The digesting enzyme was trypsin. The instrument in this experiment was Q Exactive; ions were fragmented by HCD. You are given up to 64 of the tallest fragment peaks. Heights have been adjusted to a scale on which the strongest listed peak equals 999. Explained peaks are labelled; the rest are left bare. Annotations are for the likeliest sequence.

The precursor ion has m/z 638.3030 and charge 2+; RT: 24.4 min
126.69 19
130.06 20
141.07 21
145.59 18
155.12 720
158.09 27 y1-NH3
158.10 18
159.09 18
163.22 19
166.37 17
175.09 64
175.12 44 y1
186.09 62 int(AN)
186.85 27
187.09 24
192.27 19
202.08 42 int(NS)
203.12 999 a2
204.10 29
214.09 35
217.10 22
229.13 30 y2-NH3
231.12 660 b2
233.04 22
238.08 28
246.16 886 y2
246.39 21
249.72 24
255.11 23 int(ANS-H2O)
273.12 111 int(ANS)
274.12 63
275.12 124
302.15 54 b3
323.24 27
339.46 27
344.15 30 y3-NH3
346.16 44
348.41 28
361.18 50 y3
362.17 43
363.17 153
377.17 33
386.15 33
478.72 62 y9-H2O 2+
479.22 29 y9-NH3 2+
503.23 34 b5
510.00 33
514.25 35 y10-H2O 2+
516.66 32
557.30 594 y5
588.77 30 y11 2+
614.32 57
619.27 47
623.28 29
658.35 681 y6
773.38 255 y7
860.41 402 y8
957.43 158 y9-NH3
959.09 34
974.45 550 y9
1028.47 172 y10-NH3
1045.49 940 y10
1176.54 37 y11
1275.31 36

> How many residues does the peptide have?
A total of 12 residues.

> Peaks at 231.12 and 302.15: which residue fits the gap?
The gap amounts to 71.03; the matching residue is alanine (A) at residue mass 71.04.

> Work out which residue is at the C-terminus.
Arginine [R].

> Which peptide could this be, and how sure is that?
VMANSDTPVDAR
ID confidence: 0.99

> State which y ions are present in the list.
y1, y2, y3, y5, y6, y7, y8, y9, y10 and y11.

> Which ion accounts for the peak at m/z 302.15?
The annotation at m/z 302.15 is b3, which stands for the first 3 residues (VMA), charge 1+.